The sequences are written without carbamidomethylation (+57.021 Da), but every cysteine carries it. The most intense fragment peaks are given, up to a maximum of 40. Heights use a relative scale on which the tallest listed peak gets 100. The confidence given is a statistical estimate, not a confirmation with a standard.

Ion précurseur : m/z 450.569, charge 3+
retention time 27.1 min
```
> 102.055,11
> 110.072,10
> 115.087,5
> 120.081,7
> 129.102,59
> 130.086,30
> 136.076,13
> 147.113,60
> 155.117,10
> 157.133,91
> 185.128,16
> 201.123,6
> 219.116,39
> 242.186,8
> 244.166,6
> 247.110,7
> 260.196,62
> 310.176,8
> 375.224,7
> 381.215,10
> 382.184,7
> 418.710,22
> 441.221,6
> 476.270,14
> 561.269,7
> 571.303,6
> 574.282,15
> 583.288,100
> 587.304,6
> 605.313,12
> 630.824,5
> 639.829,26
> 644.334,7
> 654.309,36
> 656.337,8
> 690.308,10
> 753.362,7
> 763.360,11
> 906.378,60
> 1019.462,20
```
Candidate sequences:
1. ALSRDTTETDLK - confident
Formula: C55H96N16O23; Calculated mass: 1348.6834 Da; Matched intensity: 64%; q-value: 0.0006; From protein: von Willebrand factor A domain-containing protein 8 (VWA8, A3KMH1); Organism: Homo sapiens; Measured neutral mass: 1348.685 Da; Peptide ends: one end was not made by the enzyme
Peaks accounted for:
* 102.055 = immonium E
* 129.102 = y1-H2O
* 130.086 = y1-NH3
* 147.113 = y1
* 157.133 = a2
* 185.128 = b2
* 201.123 = int. LS
* 242.186 = y2-H2O
* 244.166 = a3
* 260.196 = y2
* 375.224 = y3
* 476.270 = y4
* 574.282 = y10-H2O++
* 583.288 = y10++
* 587.304 = y5-H2O
* 605.313 = y5
* 630.824 = y11-H2O++
* 639.829 = y11++
* 644.334 = b6

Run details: The biological source of the sample is Homo sapiens. Experimental condition: material: brain; extract: sarkosyl-insoluble fraction; method: label-free LC-MS/MS, Q Exactive Plus. Digestion of the proteins employed trypsin. The technique used to fragment the peptides was HCD.